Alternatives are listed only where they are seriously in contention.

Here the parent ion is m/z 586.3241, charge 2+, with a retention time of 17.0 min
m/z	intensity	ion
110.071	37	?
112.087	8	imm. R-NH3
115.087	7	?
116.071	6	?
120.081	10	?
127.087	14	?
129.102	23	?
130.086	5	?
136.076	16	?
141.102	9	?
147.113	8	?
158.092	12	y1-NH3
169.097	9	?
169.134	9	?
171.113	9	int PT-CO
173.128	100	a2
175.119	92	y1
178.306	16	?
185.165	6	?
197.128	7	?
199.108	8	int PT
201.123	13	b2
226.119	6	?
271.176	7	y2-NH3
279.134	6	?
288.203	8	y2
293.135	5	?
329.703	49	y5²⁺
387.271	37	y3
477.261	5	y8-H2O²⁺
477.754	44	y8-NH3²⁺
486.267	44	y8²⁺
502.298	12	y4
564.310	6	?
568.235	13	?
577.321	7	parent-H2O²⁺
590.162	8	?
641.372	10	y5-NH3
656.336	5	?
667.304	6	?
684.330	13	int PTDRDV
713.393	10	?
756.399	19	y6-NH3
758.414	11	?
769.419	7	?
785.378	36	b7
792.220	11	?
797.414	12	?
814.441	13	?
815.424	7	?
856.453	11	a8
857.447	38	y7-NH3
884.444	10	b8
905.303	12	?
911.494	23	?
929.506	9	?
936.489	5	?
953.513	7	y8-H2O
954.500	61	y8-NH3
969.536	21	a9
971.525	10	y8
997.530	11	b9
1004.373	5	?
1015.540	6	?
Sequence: SLPTDRDVIR, 99%
Theoretical neutral mass: 1170.6357 Da
Error: -1.7 ppm
Matched intensity: 66%
From protein: Vinculin (O3P69_016354, A0AAW0TDW0)
Measured neutral mass: 1170.634 Da
Stretches of unproven order: S1-L2, P3-D5

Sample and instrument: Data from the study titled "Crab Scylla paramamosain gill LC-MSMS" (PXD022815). Species: Scylla paramamosain. The proteins underwent trypsin digestion. The mass spectrometer used was Orbitrap Fusion Lumos, with HCD as the fragmentation method.